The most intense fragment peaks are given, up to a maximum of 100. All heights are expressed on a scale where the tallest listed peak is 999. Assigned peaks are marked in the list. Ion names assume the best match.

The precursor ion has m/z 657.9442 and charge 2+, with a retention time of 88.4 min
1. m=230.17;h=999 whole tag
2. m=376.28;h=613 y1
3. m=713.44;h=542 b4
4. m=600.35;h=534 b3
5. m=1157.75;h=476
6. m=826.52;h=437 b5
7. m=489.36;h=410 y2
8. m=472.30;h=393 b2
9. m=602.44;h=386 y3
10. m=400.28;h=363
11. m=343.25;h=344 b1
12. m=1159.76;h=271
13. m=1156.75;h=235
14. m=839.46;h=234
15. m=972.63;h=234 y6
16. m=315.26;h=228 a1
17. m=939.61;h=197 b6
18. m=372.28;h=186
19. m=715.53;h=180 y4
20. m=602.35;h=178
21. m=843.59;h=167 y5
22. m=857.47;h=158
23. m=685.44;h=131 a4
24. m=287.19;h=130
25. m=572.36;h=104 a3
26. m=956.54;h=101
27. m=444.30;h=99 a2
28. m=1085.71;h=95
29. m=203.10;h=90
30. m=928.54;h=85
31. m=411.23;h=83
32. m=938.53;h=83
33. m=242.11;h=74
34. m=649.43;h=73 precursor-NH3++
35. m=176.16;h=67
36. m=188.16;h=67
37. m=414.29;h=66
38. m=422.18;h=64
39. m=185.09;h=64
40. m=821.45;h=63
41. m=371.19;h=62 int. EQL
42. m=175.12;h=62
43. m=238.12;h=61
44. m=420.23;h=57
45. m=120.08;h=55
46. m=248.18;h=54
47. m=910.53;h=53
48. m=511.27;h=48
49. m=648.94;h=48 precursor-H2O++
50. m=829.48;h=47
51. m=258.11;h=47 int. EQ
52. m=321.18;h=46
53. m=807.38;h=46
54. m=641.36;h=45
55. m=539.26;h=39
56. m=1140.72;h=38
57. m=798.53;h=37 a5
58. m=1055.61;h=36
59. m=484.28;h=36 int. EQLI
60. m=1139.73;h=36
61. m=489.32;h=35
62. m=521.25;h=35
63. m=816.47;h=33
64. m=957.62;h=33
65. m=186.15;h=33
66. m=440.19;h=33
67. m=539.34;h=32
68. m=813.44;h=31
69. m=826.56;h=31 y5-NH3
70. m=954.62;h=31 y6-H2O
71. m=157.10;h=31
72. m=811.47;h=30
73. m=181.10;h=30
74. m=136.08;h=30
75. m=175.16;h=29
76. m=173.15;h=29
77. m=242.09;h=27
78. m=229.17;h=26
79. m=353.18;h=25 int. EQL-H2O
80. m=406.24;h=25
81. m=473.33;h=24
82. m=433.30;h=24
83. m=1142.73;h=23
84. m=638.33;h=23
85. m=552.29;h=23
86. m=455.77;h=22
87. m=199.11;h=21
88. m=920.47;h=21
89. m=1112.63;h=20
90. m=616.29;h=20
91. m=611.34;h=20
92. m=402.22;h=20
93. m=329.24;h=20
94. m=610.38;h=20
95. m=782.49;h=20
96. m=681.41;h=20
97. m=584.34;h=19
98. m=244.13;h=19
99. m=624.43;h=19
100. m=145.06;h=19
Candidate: [+229.1629]-LEQLILK[+229.1629]
Match confidence: 50%
Alternatives: [+229.1629]-LEQIIIK[+229.1629] 50%

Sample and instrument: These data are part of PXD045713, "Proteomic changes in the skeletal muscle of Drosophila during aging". Species: Drosophila melanogaster. Experimental condition: run type: fraction series; strain: w1118; material: thorax (skeletal muscle), male; mixed conditions: age 1 week and 8 weeks; fraction: 6. The protease used was trypsin. Setup: Orbitrap Fusion, HCD.